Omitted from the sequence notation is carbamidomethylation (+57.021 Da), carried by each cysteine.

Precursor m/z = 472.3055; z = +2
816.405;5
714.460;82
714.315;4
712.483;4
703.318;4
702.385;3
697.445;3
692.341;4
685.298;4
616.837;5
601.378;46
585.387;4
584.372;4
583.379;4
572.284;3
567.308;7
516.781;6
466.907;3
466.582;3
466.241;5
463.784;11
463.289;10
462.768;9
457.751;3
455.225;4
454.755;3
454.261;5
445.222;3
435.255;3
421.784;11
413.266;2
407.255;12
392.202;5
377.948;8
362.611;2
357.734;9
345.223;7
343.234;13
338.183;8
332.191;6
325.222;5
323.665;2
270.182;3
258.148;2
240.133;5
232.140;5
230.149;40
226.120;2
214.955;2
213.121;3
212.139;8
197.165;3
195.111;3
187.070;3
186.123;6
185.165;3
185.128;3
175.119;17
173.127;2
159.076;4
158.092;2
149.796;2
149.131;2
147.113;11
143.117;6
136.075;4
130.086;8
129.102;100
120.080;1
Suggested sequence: TKIQKLGR (confidence 99%)
PTMs: none | Error: -1.1 ppm | Intensity explained: 43% | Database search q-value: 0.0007 | Source protein: ATP synthase peripheral stalk subunit OSCP, mitochondrial (ATP5PO, P48047) | Residues whose order the peaks leave open: Q4-K5
What each peak is: 175.119 is y1, 232.140 is y2, 345.223 is y3, 601.378 is y5, 714.460 is y6, 357.734 is y6(2+), 421.784 is y7(2+), 230.149 is b2, 343.234 is b3, 158.092 is y1-NH3, 413.266 is y7-NH3(2+), 212.139 is b2-H2O, 213.121 is b2-NH3, 325.222 is b3-H2O, 454.261 is b4-NH3

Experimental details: This one is from Homo sapiens. Enzyme used for proteolysis: trypsin. Run on Orbitrap Fusion Lumos, fragmented with HCD.